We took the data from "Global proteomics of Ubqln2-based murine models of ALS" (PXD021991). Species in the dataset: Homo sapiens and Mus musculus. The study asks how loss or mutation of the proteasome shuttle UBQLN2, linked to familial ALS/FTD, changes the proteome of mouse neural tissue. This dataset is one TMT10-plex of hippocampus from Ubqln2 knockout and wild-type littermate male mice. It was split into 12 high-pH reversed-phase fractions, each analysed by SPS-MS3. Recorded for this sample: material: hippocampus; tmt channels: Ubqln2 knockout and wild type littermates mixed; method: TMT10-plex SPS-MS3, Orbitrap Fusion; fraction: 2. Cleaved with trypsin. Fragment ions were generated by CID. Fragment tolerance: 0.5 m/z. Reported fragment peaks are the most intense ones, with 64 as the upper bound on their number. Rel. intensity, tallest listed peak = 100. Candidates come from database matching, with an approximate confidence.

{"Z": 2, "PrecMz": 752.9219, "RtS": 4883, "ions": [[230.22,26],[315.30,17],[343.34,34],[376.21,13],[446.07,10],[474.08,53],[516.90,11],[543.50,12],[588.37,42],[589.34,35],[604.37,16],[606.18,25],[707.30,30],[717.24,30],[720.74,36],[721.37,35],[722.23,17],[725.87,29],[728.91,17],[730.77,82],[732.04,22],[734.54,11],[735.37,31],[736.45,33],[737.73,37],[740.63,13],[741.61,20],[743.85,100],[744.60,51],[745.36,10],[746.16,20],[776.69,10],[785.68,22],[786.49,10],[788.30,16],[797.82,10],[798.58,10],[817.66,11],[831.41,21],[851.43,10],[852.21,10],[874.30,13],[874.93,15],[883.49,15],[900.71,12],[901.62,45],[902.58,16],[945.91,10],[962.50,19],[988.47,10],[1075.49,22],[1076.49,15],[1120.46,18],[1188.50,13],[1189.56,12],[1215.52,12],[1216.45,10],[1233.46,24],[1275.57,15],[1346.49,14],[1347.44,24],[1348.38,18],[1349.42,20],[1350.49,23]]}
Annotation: 543.50 [y5] | 604.37 [b4] | 717.24 [b5] | 743.85 [parent-H2O^2+] | 788.30 [y7] | 831.41 [b6] | 883.49 [y8-H2O] | 901.62 [y8] | 902.58 [y8 iso1] | 962.50 [b7] | 988.47 [y9] | 1075.49 [y10] | 1076.49 [y10 iso1] | 1120.46 [b9] | 1188.50 [y11] | 1189.56 [y11 iso1] | 1215.52 [b10-H2O] | 1216.45 [b10-H2O iso1] | 1233.46 [b10]
Proposed peptide: (+229.16)-SLSSLNMGTLPR, probability 0.99
Calculated monoisotopic mass: 1503.8282 Da | Bonds covered: 9 of 11 | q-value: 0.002 | Order not shown by the fragments: G8-T9, P11-R12